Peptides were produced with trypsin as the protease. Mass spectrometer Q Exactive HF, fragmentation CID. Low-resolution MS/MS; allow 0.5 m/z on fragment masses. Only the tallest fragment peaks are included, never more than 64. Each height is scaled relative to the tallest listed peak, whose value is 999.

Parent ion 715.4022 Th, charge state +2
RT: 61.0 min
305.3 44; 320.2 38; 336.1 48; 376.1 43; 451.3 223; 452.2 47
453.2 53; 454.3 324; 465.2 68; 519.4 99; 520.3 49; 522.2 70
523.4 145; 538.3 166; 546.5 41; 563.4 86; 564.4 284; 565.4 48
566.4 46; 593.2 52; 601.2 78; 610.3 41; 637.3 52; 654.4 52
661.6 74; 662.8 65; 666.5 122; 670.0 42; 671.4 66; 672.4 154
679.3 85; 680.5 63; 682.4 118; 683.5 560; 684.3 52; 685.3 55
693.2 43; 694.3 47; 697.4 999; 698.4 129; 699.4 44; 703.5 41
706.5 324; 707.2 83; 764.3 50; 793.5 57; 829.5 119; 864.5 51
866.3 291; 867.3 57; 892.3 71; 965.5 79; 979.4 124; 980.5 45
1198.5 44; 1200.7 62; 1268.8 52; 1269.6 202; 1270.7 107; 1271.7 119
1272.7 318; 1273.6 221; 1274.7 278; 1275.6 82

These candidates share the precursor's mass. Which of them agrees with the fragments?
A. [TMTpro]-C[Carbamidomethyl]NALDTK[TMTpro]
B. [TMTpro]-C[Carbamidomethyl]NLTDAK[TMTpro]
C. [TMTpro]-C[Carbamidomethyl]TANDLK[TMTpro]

C, which is [TMTpro]-C[Carbamidomethyl]TANDLK[TMTpro]. Matches (b and y ions) = 4 for A, 7 for B and 11 for C.

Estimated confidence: 0.99
Labelled peaks:
* 706.5 = precursor-H2O 2+
* 866.3 = b5
* 564.4 = y2
* 451.3 = y1
* 538.3 = a2
* 979.4 = b6
* 679.3 = y3
* 707.2 = precursor-NH3 2+
* 965.5 = y6
* 465.2 = b1
* 793.5 = y4
* 867.3 = b5 iso1
* 637.3 = b3
* 864.5 = y5
* 565.4 = y2 iso1
* 452.2 = y1 iso1
* 980.5 = b6 iso1